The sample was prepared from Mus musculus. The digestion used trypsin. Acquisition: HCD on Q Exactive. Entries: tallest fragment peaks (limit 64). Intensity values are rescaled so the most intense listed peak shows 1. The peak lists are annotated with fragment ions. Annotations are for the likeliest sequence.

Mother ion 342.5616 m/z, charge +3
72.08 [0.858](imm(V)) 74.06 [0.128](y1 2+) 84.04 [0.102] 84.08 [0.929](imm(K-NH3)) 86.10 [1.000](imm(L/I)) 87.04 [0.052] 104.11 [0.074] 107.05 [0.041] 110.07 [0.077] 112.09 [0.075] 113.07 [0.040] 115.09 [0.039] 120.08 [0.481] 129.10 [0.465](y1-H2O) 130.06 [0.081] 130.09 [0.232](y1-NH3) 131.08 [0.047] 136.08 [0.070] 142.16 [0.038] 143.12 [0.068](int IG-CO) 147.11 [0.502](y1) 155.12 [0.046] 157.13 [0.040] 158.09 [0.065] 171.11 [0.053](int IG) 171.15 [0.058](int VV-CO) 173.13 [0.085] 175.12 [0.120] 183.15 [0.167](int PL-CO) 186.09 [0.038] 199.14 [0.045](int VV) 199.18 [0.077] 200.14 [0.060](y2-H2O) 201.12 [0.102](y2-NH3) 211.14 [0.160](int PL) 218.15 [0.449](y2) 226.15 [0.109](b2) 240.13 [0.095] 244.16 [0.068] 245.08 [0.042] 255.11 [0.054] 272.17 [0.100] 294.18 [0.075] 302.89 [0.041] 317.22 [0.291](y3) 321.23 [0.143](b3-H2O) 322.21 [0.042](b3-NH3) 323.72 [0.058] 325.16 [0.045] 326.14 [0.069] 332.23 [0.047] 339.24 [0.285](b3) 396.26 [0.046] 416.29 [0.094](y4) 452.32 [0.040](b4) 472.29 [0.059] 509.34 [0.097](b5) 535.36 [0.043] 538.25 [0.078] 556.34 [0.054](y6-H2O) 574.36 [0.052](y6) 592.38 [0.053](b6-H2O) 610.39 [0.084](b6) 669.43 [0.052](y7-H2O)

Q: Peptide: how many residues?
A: The peptide is 10 residues long.

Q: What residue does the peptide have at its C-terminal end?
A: Residue: lysine (K).

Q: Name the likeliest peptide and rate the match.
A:
  KPLIGTVVAK - confident

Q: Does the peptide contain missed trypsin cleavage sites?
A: None present.